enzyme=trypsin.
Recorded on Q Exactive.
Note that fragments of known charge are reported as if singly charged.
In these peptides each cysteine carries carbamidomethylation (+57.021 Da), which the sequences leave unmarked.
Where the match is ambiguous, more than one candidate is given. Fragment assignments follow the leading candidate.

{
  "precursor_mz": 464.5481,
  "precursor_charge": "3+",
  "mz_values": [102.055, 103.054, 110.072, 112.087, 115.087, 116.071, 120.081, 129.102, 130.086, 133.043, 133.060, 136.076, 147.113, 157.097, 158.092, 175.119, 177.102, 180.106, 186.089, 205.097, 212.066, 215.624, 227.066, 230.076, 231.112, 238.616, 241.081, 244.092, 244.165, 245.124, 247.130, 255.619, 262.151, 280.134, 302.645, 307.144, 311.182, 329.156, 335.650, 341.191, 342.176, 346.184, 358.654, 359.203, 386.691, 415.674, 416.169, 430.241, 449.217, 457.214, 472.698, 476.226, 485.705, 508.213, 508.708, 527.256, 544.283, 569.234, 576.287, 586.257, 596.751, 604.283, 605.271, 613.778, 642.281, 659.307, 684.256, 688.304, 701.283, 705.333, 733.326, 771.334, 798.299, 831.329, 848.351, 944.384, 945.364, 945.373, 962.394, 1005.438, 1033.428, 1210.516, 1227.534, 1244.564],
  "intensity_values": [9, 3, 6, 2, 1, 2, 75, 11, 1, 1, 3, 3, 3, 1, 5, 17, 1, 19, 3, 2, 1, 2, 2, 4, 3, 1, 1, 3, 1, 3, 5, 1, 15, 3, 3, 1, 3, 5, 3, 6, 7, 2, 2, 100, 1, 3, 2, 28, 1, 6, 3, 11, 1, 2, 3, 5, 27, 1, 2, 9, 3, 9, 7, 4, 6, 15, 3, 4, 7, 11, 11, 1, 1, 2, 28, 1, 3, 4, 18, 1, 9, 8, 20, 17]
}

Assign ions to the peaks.
175.12 = y1 +R, 262.15 = y2 +S, 359.20 = y3 +P, 180.11 = y3 2+, 430.24 = y4 +A, 215.62 = y4 2+, 544.28 = y5 +N, 659.31 = y6 +D, 1244.56 = y11, 205.10 = b2 +FG, 476.23 = b4 +RD, 238.62 = b4 2+, 604.28 = b5 +Q, 302.65 = b5 2+, 733.33 = b6 +E, 848.35 = b7 +D, 962.39 = b8 +N, 1033.43 = b9 +A, 158.09 = y1-NH3, 245.12 = y2-NH3, 341.19 = y3-H2O, 342.18 = y3-NH3, 527.26 = y5-NH3, 642.28 = y6-NH3, 1227.53 = y11-NH3, 613.78 = y11-H2O 2+, 358.65 = b6-NH3 2+, 831.33 = b7-NH3, 415.67 = b7-H2O 2+, 416.17 = b7-NH3 2+, 944.38 = b8-H2O, 945.37 = b8-NH3, 472.70 = b8-H2O 2+, 508.21 = b9-H2O 2+, 508.71 = b9-NH3 2+, 177.10 = a2, 576.29 = a5, 705.33 = a6, 1005.44 = a9, 230.08 = int DN, 244.09 = int DQ, 329.16 = int GRD, 457.21 = int GRDQ, 102.06 = immonium E, 112.09 = immonium R-NH3, 120.08 = immonium F

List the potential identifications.
FGRDQEDNAPSR 99%

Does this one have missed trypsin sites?
Missed sites: 1, after R3.